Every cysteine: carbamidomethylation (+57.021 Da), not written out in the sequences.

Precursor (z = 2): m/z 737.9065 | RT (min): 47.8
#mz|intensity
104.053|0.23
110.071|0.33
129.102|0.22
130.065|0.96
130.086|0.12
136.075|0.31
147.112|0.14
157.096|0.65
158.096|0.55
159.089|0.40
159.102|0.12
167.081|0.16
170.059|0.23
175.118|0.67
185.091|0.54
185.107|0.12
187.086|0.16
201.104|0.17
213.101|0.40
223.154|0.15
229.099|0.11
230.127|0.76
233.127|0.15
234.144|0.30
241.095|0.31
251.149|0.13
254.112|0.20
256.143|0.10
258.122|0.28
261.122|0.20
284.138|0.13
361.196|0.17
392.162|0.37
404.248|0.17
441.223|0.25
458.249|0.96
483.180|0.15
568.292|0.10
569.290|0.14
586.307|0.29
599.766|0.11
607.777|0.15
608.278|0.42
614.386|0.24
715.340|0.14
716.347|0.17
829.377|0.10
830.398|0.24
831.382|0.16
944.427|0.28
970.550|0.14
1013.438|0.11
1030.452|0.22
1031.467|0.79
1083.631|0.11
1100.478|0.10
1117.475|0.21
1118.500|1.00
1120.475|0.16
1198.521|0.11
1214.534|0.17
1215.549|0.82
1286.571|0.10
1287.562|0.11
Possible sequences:
  MPYINKNPIGLSK (0.90)
Mods: none
Formula: C67H111N17O18S
Theoretical neutral mass: 1473.8014 Da
Precursor mass error: -2.0 ppm
Explained intensity: 13%
Bonds covered: 6 of 12
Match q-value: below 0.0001
Measured neutral mass: 1473.798 Da
Order not shown by the fragments: M1-P2, I4-N7, P8-I9, G10-L11
Ions assigned:
104.053 → immonium M
129.102 → y1-H2O
130.086 → y1-NH3
136.075 → immonium Y
147.112 → y1
201.104 → a2
229.099 → b2
234.144 → y2
392.162 → b3
404.248 → y4
614.386 → y6

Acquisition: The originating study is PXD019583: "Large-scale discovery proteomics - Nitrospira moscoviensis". Origin (species): Nitrospira moscoviensis. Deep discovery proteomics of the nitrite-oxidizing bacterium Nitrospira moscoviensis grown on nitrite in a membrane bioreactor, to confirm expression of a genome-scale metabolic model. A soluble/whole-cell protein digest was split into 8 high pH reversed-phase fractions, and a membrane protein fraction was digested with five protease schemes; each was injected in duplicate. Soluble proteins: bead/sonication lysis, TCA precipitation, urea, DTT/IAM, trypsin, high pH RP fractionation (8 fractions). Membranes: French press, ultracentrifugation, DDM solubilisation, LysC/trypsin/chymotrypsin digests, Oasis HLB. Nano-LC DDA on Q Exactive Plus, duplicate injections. Sample conditions: run type: fraction series; strain: M-1; genome: NZ_CP011801.1; material: cells; medium: NOB mineral salts medium with nitrite; setting: membrane bioreactor, steady state; extract: soluble protein fraction, high pH reversed-phase fractionated; fraction: high pH fraction 6. The digest was prepared with trypsin.